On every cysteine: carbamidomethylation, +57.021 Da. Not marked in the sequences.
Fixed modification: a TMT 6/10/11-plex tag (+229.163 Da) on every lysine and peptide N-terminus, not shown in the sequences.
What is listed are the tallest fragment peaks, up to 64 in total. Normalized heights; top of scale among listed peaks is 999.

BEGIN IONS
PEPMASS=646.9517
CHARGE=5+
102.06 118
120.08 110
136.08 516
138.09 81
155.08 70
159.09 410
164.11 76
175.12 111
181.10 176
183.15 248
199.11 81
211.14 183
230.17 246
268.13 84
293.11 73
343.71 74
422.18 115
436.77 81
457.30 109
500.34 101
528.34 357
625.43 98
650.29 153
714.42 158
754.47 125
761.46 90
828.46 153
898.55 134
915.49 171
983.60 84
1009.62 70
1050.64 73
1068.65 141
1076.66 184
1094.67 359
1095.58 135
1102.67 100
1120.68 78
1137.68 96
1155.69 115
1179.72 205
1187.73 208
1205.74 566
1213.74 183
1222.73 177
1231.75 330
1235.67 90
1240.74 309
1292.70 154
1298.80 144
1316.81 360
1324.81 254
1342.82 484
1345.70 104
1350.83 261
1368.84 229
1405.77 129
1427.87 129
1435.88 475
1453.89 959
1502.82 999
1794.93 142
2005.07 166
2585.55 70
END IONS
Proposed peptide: INAWNSPTLPIYEPGLKEVVESCR
Confidence in the match: near certain
Other possibilities: none
Share of listed intensity explained: 35%
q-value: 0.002
Protein match: UDP-glucose 6-dehydrogenase (UGDH, O60701)
Residues: 42-65
Taxon: Homo sapiens
Observed mass: 3229.722 Da
Assignments: 1502.82 = y11, 136.08 = Y immonium, 159.09 = W immonium, 528.34 = b3, 230.17 = whole tag, 915.49 = b6, 2005.07 = y15, 714.42 = b4, 650.29 = y5, 828.46 = b5, 1794.93 = y13, 1095.58 = b8-H2O, 1405.77 = y10, 754.47 = PGLKE internal, 102.06 = E immonium, 422.18 = y3, 175.12 = y1, 457.30 = b2, 500.34 = a3, 625.43 = PGLK internal, 1235.67 = y8

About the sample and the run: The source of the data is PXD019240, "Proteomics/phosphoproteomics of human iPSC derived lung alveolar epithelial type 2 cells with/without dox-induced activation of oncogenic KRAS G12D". Species sampled: Homo sapiens. Recorded for this sample: strain: iPSC line with NKX2-1 GFP and SFTPC tdTomato reporters; material: iPSC-derived alveolar epithelial type 2 cells; genotype: doxycycline-inducible KRAS G12D in AAVS1; extract: whole proteome; tmt mix: doxycycline vs vehicle. The protease here was trypsin. The data come from Q Exactive HF-X. Charge deconvolution was applied to those fragments whose charge was readable.